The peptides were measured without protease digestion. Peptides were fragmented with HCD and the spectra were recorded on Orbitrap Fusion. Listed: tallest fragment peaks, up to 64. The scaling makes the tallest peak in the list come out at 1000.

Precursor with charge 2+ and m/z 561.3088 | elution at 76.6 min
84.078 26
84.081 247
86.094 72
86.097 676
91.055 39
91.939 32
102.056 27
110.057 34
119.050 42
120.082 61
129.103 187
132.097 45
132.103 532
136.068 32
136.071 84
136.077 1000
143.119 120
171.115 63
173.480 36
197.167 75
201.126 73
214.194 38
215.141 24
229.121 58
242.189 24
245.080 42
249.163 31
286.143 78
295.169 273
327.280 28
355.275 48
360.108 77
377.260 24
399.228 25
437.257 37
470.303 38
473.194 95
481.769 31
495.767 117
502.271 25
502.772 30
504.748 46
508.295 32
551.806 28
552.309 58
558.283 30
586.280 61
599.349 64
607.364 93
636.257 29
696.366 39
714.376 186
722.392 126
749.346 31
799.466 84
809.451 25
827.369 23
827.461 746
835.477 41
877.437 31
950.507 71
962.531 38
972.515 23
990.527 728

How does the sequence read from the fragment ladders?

Precursor record: m/z 561.3088 | charge 2+ | neutral mass 1120.603 Da.

b series read N-terminus first; origin at a proton (1.007):
b2 242.189: +241.182 = possibly K + L/I (order not shown)
b3 355.275: +113.086 = L/I
b4 470.303: +115.028 = D
b5 599.349: +129.046 = E
b6 714.376: +115.027 = D
b7 827.461: +113.085 = L/I
b8 990.527: +163.066 = Y
MH+ minus water minus the last b ion: 113.07 = L/I

These singly charged ions give only part of the sequence: <gap 241.182>LDEDLYL. I and L are not distinguished.

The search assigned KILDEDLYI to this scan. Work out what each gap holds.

Gap 241.182 -> KI (241.179)
Total: 1120.602 Da calculated, 1120.603 Da from the precursor.

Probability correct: 99%
Peak labels: immonium K-NH3 = 84.081 | immonium L/I = 86.097 | immonium E = 102.056 | y1+ = 132.103 | immonium Y = 136.077 | int. LD-CO = 201.126 | a2+ = 214.194 | int. LD = 229.121 | b2+ = 242.189 | int. DE = 245.080 | y2+ = 295.169 | a3+ = 327.280 | b3+ = 355.275 | int. DED = 360.108 | b4+ = 470.303 | int. LDED = 473.194 | b8++ = 495.767 | precursor-H2O++ = 552.309 | b5+ = 599.349 | b6-H2O+ = 696.366 | b6+ = 714.376 | y6-H2O+ = 749.346 | a7+ = 799.466 | b7-H2O+ = 809.451 | b7+ = 827.461 | a8+ = 962.531 | b8-H2O+ = 972.515 | b8+ = 990.527